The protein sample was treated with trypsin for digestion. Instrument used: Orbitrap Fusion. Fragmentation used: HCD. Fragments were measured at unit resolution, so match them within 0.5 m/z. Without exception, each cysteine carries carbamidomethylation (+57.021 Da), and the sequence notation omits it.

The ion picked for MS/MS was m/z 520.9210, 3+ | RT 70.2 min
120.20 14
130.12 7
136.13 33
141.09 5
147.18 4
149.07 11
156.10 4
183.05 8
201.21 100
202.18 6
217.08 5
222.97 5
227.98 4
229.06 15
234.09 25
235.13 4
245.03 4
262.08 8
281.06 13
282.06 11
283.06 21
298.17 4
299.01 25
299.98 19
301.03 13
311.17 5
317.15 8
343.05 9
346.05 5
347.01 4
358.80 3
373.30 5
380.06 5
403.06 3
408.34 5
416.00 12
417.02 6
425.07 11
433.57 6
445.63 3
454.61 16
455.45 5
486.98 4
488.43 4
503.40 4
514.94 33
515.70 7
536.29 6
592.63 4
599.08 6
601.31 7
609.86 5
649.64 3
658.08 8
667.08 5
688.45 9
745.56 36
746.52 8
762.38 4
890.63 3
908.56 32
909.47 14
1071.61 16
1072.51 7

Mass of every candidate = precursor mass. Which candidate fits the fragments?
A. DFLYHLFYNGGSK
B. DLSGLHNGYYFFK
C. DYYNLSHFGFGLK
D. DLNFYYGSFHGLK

D fits best.

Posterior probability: 0.99
Explained peaks: 120.20: imm F | 130.12: y1-NH3 | 136.13: imm Y | 147.18: y1 | 201.21: a2 | 229.06: b2 | 317.15: y3 | 343.05: b3 | 373.30: y7^2 | 454.61: y8^2 or y4 | 514.94: precursor-H2O^3 | 536.29: y9^2 | 609.86: y10^2 | 667.08: y11^2 | 688.45: y6 | 745.56: y7 | 746.52: y7 M+1 | 908.56: y8 | 909.47: y8 M+1 | 1071.61: y9 | 1072.51: y9 M+1